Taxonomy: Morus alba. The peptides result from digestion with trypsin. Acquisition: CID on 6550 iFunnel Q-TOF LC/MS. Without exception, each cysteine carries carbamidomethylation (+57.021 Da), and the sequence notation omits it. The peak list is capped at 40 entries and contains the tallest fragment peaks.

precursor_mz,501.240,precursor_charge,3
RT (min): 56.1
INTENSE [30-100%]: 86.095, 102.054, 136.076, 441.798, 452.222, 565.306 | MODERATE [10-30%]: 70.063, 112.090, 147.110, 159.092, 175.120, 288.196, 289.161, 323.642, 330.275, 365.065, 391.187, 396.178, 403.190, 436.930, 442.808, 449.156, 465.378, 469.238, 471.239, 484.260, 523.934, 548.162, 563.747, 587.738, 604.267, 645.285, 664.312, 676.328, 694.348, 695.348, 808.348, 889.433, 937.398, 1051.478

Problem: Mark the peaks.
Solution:
- 175.12: y1
- 289.16: y2
- 452.22: y3
- 565.31: y4
- 694.35: y5
- 645.29: b6
- 808.35: b7
- 937.40: b8
- 70.06: imm(P)
- 86.10: imm(L/I)
- 102.05: imm(E)
- 136.08: imm(Y)

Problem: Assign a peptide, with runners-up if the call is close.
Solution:
1) VPEGFDYELYNR, 99%